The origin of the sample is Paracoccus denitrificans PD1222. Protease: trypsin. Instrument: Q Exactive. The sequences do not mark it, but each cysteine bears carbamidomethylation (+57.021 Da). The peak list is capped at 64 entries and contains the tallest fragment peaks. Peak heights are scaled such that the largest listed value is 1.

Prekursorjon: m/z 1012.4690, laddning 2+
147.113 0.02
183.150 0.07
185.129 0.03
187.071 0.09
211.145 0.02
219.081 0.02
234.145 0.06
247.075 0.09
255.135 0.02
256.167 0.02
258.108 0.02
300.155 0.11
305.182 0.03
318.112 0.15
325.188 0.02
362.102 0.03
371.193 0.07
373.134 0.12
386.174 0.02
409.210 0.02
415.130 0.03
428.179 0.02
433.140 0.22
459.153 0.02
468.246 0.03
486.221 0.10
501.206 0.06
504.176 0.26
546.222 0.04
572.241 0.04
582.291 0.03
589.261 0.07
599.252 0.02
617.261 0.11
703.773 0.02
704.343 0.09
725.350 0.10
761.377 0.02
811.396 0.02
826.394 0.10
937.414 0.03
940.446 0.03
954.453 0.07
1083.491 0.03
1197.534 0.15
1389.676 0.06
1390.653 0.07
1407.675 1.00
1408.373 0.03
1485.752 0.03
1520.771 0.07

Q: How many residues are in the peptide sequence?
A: The peptide has 19 residues.

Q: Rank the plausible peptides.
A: ADMDALPINEQTGAEYASK
Confidence in the match: 99%

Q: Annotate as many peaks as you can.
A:
1407.675 → y13+
504.176 → b5+
433.140 → b4+
318.112 → b3+
1197.534 → y11+
300.155 → int DAL
617.261 → b6+
725.350 → y7+
826.394 → y8+
187.071 → b2+
704.343 → y13++
247.075 → int DM
1390.653 → y13-NH3+
954.453 → y9+
1520.771 → y14+
183.150 → int LP-CO
234.145 → y2+
1389.676 → y13-H2O+
362.102 → int DMD
305.182 → y3+
1083.491 → y10+
468.246 → y4+
415.130 → b4-H2O+
185.129 → int AL
582.291 → int PINEQ
599.252 → b6-H2O+
325.188 → int PIN
211.145 → int LP
258.108 → int EQ
219.081 → int DM-CO
147.113 → y1+

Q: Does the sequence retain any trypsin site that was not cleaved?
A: The peptide contains none.

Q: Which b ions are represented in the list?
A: b2, b3, b4, b5 and b6.

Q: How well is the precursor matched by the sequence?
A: Calculation gives m/z 1012.4675, hence an error of +1.5 ppm.